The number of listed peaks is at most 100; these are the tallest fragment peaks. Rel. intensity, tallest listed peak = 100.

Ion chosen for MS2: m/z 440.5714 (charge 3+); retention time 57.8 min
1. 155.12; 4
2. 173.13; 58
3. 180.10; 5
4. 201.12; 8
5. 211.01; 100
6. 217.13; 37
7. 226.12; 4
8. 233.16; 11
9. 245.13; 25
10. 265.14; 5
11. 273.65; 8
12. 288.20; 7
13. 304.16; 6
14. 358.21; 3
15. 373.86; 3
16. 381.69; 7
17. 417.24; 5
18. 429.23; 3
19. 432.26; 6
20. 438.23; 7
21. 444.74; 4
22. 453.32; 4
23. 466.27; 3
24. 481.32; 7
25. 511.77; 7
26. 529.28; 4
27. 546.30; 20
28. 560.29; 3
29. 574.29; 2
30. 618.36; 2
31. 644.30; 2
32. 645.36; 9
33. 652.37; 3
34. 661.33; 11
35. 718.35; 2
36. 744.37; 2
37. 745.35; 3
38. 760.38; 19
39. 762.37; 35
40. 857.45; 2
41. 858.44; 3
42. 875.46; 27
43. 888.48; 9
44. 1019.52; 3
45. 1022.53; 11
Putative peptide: SLPFLTDNKER
Estimated confidence: confident, 99%
Competing matches: n/a
Mods: none; Theoretical neutral mass: 1318.6881 Da; Protein's organism: Salmo salar
Labelled peaks:
  304.16 y2
  432.26 y3
  546.30 y4
  273.65 y4^2
  661.33 y5
  762.37 y6
  381.69 y6^2
  875.46 y7
  438.23 y7^2
  1022.53 y8
  511.77 y8^2
  560.29 y9^2
  373.86 y9^3
  201.12 b2
  529.28 y4-NH3
  265.14 y4-NH3^2
  644.30 y5-NH3
  744.37 y6-H2O
  745.35 y6-NH3
  857.45 y7-H2O
  429.23 y7-H2O^2
  173.13 a2
  217.13 int. PF-CO
  245.13 int. PF
  358.21 int. LPF
  574.29 int. PFLTD

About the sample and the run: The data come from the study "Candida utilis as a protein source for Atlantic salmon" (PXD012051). The sample was taken from Salmo salar. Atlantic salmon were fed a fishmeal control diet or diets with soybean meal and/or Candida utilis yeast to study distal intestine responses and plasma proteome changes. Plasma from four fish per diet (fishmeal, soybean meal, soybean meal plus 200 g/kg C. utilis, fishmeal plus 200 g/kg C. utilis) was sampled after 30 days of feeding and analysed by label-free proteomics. Protein digestion was performed with trypsin. These spectra were measured on Q Exactive.